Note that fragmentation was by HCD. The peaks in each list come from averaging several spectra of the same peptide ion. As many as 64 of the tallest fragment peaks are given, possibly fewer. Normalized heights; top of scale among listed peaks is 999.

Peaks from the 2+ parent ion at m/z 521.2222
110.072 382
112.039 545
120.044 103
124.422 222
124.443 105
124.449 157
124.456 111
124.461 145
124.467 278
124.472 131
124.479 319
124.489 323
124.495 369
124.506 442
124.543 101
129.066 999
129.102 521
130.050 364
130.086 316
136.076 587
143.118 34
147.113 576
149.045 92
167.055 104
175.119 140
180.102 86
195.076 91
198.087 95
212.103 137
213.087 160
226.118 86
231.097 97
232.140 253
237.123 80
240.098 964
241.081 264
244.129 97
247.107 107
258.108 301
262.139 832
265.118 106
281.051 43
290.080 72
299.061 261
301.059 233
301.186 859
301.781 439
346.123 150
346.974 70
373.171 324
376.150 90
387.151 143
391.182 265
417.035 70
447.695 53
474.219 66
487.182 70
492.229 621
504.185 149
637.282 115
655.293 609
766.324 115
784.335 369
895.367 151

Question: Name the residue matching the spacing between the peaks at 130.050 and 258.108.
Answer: The peaks are 128.058 apart, matching glutamine (Q) with residue mass 128.059.

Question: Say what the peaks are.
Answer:
- b2-H2O+, 240.098
- y2+, 262.139
- y4+, 492.229
- y5+, 655.293
- immonium Y, 136.076
- y1+, 147.113
- y1-H2O+, 129.102
- y6+, 784.335
- b1+, 130.050
- y3-H2O+, 373.171
- y1-NH3+, 130.086
- b2+, 258.108
- y3+, 391.182
- b2-NH3+, 241.081
- internal TE-H2O, 213.087
- internal TED, 346.123
- b3+, 387.151
- y5-H2O+, 637.282
- y6-H2O+, 766.324
- internal YT-H2O, 247.107
- internal YT, 265.118
- y2-H2O+, 244.129
- internal TE, 231.097
- internal YT-CO, 237.123
- y4-H2O+, 474.219
- y7-H2O++, 447.695

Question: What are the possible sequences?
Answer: [+42.0106]-SQEYTEDK
Est. probability: 0.99
Runners-up: none close

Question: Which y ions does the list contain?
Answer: y1, y2, y3, y4, y5 and y6.